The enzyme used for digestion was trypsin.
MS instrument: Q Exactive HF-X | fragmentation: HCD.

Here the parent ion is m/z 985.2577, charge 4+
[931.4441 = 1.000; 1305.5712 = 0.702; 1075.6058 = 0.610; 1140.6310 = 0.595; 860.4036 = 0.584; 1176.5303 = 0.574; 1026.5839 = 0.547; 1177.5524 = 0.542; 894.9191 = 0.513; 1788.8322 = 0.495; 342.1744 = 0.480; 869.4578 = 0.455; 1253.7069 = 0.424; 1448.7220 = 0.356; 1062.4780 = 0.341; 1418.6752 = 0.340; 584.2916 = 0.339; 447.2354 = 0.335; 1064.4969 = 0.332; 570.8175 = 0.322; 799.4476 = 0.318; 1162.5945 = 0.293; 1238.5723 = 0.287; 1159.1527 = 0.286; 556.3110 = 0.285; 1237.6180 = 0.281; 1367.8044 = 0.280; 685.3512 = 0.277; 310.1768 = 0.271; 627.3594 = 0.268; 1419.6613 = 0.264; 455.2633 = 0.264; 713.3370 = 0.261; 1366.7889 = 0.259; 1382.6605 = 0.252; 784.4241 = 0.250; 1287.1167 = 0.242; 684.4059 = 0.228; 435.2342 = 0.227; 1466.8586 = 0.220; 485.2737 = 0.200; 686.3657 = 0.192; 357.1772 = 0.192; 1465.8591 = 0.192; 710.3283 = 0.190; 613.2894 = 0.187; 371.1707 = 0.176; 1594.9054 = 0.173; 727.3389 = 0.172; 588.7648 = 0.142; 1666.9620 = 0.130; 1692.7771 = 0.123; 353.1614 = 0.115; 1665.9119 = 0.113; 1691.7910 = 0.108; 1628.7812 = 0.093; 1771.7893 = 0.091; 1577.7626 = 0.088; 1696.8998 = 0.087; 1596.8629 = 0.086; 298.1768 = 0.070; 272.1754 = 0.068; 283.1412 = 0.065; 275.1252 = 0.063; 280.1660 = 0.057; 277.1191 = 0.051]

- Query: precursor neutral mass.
  Result 3937.002 Da; calc: (m/z − 1.00728) × 4.

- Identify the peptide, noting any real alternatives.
  1) NINITKDLLDLLVEAKQEVPSWLENMAFEHHYK (prob. 99%)

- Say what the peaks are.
  HH internal: 275.13
FE internal: 277.12
y2: 310.18
b3: 342.17
PSW-H2O internal: 353.16
y5^2: 357.18
PSW internal: 371.17
y3: 447.24
b4: 455.26
KQEV internal: 485.27
b5: 556.31
b10^2: 570.82
y4: 584.29
y9^2: 588.76
b11^2: 627.36
b6: 684.41
y5: 713.34
PSWLEN internal: 727.34
y6: 860.40
y14^2: 894.92
y7: 931.44
y8: 1062.48
y17-NH3^2: 1064.50
b19^2: 1075.61
b10: 1140.63
b21-NH3^2: 1159.15
y9: 1176.53
y31^3: 1237.62
b11: 1253.71
y10: 1305.57
b12: 1366.79
y11: 1418.68
y24-NH3^2: 1448.72
b13: 1465.86
b13 isotope: 1466.86
b14: 1594.91
b15: 1665.91
y13: 1691.79
y14-NH3: 1771.79
y14: 1788.83